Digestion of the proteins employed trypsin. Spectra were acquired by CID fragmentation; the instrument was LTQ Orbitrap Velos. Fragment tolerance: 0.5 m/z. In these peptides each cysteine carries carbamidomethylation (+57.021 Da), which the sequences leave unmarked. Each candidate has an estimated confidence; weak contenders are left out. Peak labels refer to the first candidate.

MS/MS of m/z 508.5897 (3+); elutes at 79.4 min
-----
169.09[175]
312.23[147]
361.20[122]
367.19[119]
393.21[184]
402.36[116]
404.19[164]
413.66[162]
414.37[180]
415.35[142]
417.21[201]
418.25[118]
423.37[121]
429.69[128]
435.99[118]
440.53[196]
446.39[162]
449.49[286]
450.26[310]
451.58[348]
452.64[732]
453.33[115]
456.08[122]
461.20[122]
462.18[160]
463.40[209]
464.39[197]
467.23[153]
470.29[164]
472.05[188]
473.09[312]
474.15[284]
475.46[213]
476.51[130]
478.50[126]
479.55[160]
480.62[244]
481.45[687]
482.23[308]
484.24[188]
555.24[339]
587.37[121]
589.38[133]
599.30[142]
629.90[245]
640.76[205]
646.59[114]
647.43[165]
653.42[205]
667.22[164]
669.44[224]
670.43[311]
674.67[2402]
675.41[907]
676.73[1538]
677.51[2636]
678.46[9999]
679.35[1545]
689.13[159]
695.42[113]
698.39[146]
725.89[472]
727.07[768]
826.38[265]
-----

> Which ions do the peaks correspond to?
629.90 y9^2+
653.42 y5-NH3
669.44 y10-H2O^2+
670.43 y5
676.73 b11-H2O^2+ or b11-NH3^2+
678.46 y10^2+
727.07 y11^2+

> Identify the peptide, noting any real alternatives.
{"APPCEYK(+8.01)DWLTK(+8.01)": "probable"}

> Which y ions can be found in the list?
y5, y9, y10 and y11.

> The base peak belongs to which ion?
mz=678.46; ion=y10^2+; description=the last 10 residues (PCEYKDWLTK), charge 2+